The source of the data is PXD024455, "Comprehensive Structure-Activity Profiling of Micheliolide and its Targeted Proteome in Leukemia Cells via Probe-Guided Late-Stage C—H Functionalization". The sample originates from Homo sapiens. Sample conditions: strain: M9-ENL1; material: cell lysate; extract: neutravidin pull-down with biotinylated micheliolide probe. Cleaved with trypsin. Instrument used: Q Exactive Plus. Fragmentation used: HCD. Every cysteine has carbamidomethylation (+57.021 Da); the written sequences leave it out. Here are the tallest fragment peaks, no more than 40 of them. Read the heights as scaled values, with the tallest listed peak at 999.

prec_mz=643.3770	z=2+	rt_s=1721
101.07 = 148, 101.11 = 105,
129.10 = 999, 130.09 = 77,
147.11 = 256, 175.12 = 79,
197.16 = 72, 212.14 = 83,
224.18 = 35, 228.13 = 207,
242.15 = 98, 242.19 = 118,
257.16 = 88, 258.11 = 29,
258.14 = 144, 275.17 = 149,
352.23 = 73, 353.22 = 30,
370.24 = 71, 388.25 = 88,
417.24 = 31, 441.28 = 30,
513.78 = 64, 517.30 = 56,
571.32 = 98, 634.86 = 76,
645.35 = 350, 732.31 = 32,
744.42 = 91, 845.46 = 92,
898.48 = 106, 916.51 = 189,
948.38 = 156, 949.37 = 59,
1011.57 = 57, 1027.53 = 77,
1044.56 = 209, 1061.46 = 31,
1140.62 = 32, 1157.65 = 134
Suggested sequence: KLQATVQELQK - very high, 99%
Chemical formula: C56H100N16O18
Precursor mass error: -0.5 ppm
Bonds covered: 10 of 10
Source protein: Coronin-1A (CORO1A, P31146)
Taxon: Homo sapiens
Observed mass: 1284.739 Da
Order not shown by the fragments: none
Assignments:
101.07  imm. Q
101.11  a1
129.10  y1-H2O
130.09  y1-NH3
147.11  y1
224.18  b2-H2O
228.13  VQ internal
242.15  LQ internal
242.19  b2
257.16  y2-H2O
258.11  QE internal
258.14  y2-NH3
275.17  y2
352.23  b3-H2O
353.22  b3-NH3
370.24  b3
388.25  y3
441.28  b4
513.78  y9-H2O++
517.30  y4
634.86  precursor-NH3++
645.35  y5
744.42  y6
845.46  y7
898.48  b8
916.51  y8
1011.57  b9
1027.53  y9-NH3
1044.56  y9
1140.62  y10-NH3
1157.65  y10